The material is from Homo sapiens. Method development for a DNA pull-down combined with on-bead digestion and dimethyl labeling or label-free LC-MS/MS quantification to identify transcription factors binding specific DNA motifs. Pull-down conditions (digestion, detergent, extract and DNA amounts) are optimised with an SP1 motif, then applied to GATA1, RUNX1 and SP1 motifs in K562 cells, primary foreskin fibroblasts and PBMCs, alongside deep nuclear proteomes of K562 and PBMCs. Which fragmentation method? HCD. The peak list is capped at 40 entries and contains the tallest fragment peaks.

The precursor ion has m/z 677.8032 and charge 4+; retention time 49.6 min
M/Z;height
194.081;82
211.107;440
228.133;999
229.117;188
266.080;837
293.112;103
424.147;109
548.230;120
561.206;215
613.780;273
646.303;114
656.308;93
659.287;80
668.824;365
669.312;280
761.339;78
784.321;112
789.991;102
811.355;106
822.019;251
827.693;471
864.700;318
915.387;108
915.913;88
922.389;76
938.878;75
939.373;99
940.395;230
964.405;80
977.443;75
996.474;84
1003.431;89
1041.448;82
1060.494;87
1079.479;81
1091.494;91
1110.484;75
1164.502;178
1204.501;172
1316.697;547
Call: VQIDTFKQNEN[Deamidated]GEYTEHLHSASC[Carbamidomethyl]
Assignment confidence: likely
Alternatives: VQIDTFKQN[Deamidated]ENGEYTEHLHSASC[Carbamidomethyl] (unlikely); VQIDTFKQ[Deamidated]NENGEYTEHLHSASC[Carbamidomethyl] (unlikely)
Taxon: Homo sapiens; Precursor neutral mass: 2707.184 Da
Annotation for the leading candidate: 211.107 b2-NH3; 228.133 b2; 229.117 int. ID; 266.080 y2; 293.112 int. EY; 424.147 y4; 561.206 y5; 789.991 y20^3; 811.355 y7; 827.693 y21^3; 922.389 y8-H2O; 938.878 y16^2; 939.373 y16^2 M+1; 940.395 y8; 1041.448 y9; 1204.501 y10